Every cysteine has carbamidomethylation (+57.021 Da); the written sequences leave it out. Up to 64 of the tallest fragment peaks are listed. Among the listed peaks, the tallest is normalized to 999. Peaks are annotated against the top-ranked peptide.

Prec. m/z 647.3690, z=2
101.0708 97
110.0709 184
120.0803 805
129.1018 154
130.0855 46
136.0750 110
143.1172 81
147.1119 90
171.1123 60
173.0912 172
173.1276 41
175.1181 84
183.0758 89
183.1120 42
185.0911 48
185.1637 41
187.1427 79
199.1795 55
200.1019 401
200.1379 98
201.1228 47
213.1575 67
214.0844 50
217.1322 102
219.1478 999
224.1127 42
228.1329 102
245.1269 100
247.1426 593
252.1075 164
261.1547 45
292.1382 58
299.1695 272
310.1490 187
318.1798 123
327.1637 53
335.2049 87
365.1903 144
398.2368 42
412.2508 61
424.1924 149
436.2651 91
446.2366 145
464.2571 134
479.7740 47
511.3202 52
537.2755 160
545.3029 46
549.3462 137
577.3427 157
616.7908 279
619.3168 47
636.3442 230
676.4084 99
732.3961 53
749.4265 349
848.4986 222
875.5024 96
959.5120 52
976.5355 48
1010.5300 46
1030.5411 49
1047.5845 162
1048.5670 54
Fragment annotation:
y2: 173.0912
y3: 310.1490
y4: 424.1924
y5: 537.2755
y6: 636.3442
y7: 749.4265
y8: 848.4986
y10: 1047.5845
b2: 247.1426
b3: 318.1798
b4: 446.2366
b5: 545.3029
y3-H2O: 292.1382
y6-NH3: 619.3168
y7-NH3: 732.3961
a2: 219.1478
VA-CO internal: 143.1172
VA internal: 171.1123
VI-CO internal: 185.1637
AQ internal: 200.1019
QV-CO internal: 200.1379
VI internal: 213.1575
NH-CO internal: 224.1127
QV internal: 228.1329
NH internal: 252.1075
VAQ internal: 299.1695
LNH internal: 365.1903
VAQV internal: 398.2368
AQVI internal: 412.2508
VLNH internal: 464.2571
immonium Q: 101.0708
immonium H: 110.0709
immonium F: 120.0803
Peptide candidates:
1) FVAQVIVLNHPG (prob. 0.99)
Modifications: none | Precursor mass error: -0.5 ppm | Bond coverage: 9 of 11 | Neutral mass: 1292.723 Da

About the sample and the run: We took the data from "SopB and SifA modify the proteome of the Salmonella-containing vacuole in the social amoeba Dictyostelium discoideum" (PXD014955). Organisms in this study: Dictyostelium discoideum and Salmonella enterica subsp. enterica serovar Typhimurium str. 14028S. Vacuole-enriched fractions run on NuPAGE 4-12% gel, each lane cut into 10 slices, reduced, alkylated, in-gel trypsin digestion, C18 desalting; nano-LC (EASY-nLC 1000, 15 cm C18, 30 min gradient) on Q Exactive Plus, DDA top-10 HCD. The sample: fraction: gel slice 6. The peptides come from proteins digested with trypsin. Fragmentation by HCD.